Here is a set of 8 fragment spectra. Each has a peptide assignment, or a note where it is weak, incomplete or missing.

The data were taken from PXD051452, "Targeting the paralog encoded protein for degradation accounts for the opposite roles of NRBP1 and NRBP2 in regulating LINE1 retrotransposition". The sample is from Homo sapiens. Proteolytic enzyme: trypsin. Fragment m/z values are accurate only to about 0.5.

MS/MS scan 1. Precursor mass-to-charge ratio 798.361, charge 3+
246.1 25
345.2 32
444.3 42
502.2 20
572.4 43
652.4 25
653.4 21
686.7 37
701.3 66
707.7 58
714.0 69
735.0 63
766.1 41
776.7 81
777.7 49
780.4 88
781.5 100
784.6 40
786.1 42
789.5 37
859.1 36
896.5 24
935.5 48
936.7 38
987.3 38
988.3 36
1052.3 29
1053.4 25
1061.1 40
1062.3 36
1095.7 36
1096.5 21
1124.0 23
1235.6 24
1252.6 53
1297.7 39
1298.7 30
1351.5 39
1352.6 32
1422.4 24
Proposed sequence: QDHTYYQGLFSTADLDSM(diox)LR
How sure: 0.35
Lower-ranked matches: something else - 0.65
Ions assigned: y12²⁺ 701.3, y19-H2O²⁺ 1124.0, b10-H2O 1235.6

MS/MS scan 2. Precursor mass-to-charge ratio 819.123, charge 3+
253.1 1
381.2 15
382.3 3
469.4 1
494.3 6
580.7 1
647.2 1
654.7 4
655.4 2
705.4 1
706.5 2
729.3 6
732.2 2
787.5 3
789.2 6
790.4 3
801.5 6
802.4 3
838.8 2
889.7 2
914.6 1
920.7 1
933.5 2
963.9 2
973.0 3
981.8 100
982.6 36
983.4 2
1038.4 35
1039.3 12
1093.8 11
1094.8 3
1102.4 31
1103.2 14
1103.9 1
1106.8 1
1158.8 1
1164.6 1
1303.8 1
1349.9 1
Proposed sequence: (+26)-LLQLPSTTIENISVSVHQPQPK
How sure: 0.85
Lower-ranked matches: something else - 0.15
Bond coverage: 4 of 21 | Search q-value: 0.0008
Ions assigned: b3 381.2, b3 isotope 382.3, b4 494.3, y18³⁺ 654.7, y17²⁺ 933.5, y18²⁺ 981.8, y19²⁺ 1038.4, y20²⁺ 1102.4

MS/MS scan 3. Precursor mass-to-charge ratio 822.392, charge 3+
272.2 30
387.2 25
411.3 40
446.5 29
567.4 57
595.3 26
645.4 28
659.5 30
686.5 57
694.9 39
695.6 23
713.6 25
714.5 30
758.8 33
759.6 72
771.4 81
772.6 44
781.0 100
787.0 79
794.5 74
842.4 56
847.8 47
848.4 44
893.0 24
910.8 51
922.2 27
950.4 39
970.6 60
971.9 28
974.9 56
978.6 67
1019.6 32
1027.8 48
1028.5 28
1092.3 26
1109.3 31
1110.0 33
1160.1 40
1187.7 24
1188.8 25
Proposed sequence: GLLDAAHFC(cam)YLM(diox)AQAGFGVYTK
How sure: 0.40
Lower-ranked matches: something else - 0.60
Ions assigned: y3 411.3, y5 567.4, y12²⁺ 659.5, y6 714.5, y7 771.4, y8 842.4, b15²⁺ 847.8, b17²⁺ 950.4, y9 970.6, b18²⁺ 978.6, b19²⁺ 1027.8, b20²⁺ 1109.3, b21²⁺ 1160.1

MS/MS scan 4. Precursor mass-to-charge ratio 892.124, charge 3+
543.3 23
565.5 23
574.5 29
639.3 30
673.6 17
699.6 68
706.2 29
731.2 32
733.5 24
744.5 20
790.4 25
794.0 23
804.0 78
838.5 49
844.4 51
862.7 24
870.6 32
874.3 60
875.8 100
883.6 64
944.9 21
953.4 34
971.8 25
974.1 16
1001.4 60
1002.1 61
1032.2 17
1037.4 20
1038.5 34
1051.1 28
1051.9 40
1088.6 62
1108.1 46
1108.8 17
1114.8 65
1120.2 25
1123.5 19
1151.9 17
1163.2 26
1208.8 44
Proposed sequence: NAM(ox)QIVGFM(ox)DHEAESVLAVVAAVLK
How sure: 0.30
Lower-ranked matches: NAM(ox)QIVGFMDH(ox)EAESVLAVVAAVLK - 0.05; something else - 0.65
The site of the modification is ambiguous.
Ions assigned (best match): b5 574.5, b6 673.6, y7 699.6, y9 883.6, b17²⁺ 953.4, y19²⁺ 1001.4, y20²⁺ 1051.1, b21²⁺ 1123.5

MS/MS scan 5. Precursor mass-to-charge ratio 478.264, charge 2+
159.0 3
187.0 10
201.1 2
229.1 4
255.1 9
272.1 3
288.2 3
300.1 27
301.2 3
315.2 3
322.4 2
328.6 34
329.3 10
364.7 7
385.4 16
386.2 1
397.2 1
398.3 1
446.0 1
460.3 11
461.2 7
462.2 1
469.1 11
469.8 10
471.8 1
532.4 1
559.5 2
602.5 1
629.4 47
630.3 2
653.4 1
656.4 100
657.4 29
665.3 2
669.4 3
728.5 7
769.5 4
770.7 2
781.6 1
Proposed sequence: DALPE(me)LQR
How sure: 0.90
Bond coverage: 2 of 7 | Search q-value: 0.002
Ions assigned: a2 159.0, b2 187.0, a3 272.1, b3 300.1, y5²⁺ 328.6, y6²⁺ 385.4, precursor-H2O²⁺ 469.1, y5 656.4, y5 isotope 657.4, y6 769.5, y6 isotope 770.7

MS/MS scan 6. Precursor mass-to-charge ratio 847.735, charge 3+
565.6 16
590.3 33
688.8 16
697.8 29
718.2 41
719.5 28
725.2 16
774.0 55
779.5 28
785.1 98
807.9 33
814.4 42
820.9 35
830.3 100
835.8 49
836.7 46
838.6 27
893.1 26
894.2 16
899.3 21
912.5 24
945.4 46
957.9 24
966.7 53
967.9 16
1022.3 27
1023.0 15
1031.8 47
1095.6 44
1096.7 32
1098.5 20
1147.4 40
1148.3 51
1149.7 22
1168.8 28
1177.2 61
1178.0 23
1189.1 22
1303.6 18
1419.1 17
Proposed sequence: TSYEEFTHKDGVW(ox)NLQNEVTK
How sure: 0.75
Lower-ranked matches: something else - 0.25
Ions assigned: y5 590.3, b12-H2O²⁺ 688.8, b12²⁺ 697.8, y6 718.2, y13²⁺ 774.0, y19³⁺ 785.1, y15²⁺ 893.1, b15²⁺ 912.5, y8 945.4, y16-NH3²⁺ or y16-H2O²⁺ 957.9, y16²⁺ 966.7, y18²⁺ 1095.6, b18²⁺ 1098.5, y9 or b19²⁺ 1147.4, y19²⁺ 1177.2, b20-H2O²⁺ 1189.1, y11 1303.6

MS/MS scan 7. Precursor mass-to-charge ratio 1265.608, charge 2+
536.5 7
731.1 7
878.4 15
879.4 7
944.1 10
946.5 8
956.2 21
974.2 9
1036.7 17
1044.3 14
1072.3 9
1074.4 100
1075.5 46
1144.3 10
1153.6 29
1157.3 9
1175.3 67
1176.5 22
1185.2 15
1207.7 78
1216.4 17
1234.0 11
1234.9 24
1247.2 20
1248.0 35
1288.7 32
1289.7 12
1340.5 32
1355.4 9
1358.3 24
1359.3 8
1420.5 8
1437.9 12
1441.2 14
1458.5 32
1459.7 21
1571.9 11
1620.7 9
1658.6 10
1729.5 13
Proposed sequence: GS(ph)PSYTQASLGLLTPVSGTQEQTK
How sure: 0.75
Lower-ranked matches: something else - 0.25
Ions assigned: y8 878.4, y8 isotope 879.4, b10-H3PO4 974.2, a10 1044.3, b10 1072.3, y10 1074.4, y10 isotope 1075.5, b12-H3PO4 1144.3, y22²⁺ 1153.6, y11-H2O 1157.3, y11 1175.3, precursor-H3PO4²⁺ 1216.4, y12 1288.7, y12 isotope 1289.7, b13 1355.4, y14 1458.5, y14 isotope 1459.7, y15 1571.9, y16 1658.6, y17 1729.5

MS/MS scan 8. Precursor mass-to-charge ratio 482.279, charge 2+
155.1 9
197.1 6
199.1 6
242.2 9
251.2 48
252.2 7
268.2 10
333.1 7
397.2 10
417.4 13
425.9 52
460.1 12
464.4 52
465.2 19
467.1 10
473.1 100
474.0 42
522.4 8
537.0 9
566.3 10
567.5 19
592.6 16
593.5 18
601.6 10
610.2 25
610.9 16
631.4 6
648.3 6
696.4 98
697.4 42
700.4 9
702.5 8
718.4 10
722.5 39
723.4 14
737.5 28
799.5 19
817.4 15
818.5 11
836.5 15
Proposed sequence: (+26)-LKEAYSVK
How sure: 0.45
Lower-ranked matches: something else - 0.55
Ions assigned: b2-NH3 251.2, b2 268.2, y3 333.1, b3 397.2, precursor-H2O²⁺ 473.1, y5 567.5, b5 631.4, y6 696.4, y6 isotope 697.4, b6-H2O 700.4, b6 718.4, b7-H2O 799.5, b7 817.4